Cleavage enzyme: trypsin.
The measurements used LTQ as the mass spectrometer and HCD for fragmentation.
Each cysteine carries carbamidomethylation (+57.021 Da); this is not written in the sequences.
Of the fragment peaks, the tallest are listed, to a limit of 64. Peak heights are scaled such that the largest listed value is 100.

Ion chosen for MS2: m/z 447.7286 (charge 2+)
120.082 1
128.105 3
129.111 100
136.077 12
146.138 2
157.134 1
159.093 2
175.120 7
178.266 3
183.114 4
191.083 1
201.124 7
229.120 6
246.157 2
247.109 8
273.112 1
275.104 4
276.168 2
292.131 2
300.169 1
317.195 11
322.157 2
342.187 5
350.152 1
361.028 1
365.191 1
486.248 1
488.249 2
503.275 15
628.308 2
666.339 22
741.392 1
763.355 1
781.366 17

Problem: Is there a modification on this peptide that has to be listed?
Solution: The answer is no.

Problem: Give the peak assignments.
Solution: [(136.077, "imm. Y"), (159.093, "imm. W"), (175.120, "y1"), (201.124, "a2"), (229.120, "b2"), (246.157, "y2"), (300.169, "y3-NH3"), (317.195, "y3"), (322.157, "internal YW-CO"), (350.152, "internal YW"), (486.248, "y4-NH3"), (503.275, "y4"), (666.339, "y5"), (763.355, "y6-H2O"), (781.366, "y6")]

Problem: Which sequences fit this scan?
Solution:
#1 LDYWAAR: almost certain

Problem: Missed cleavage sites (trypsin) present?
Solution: Zero.

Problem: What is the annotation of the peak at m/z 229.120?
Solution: m/z 229.120, ion b2, the first 2 residues (LD), charge 1+.

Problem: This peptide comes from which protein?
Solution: Dihydroorotate dehydrogenase (quinone) (pyrD, Q2KCS8), residues 354 to 360.